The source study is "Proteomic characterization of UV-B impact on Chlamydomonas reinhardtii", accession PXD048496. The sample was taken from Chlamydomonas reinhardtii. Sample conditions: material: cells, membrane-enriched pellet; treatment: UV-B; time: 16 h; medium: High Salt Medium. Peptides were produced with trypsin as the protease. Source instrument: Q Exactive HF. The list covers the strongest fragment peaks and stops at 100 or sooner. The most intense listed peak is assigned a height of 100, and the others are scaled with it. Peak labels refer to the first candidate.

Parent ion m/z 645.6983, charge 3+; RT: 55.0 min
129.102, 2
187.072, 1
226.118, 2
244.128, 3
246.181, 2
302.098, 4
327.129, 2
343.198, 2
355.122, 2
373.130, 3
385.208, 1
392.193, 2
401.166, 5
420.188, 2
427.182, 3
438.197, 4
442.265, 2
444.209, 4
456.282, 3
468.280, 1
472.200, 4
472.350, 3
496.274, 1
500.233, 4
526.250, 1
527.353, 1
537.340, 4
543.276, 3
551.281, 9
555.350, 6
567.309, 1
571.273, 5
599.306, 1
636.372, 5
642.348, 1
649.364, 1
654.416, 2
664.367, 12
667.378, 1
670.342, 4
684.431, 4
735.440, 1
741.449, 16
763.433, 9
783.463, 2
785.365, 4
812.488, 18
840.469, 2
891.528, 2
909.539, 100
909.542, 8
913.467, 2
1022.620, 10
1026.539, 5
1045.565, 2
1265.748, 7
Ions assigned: 246.181 = y2, 472.350 = y4, 684.431 = y6, 741.449 = y7, 812.488 = y8, 909.539 = y9, 1022.620 = y10, 1265.748 = y12, 187.072 = b2, 373.130 = b4, 472.200 = b5, 571.273 = b6, 670.342 = b7, 785.365 = b8, 913.467 = b9, 1026.539 = b10, 129.102 = y1-H2O, 891.528 = y9-H2O, 355.122 = b4-H2O, 444.209 = a5, 543.276 = a6, 642.348 = a7, 226.118 = int(PAG), 244.128 = int(DK), 302.098 = int(N(+0.98)GE), 343.198 = int(VDK), 385.208 = int(GEVV), 401.166 = int(N(+0.98)GEV), 438.197 = int(PAGPD), 442.265 = int(VVDK), 456.282 = int(VDKI), 551.281 = int(PAGPDL)
First choice: AN(+0.98)GEVVVDKIPAGPDLIVK (98%)
Modifications: deamidation on N2 | Monoisotopic mass: 1934.0724 Da | Explained intensity: 76% | Backbone bonds with an ion: 13 of 18 | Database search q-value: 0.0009 | Protein match: Cytochrome f (petA, P23577) | Organism: Chlamydomonas reinhardtii | Observed mass: 1934.073 Da | Stretches of unproven order: A1-N2, G3-E4, P14-D15, V18-K19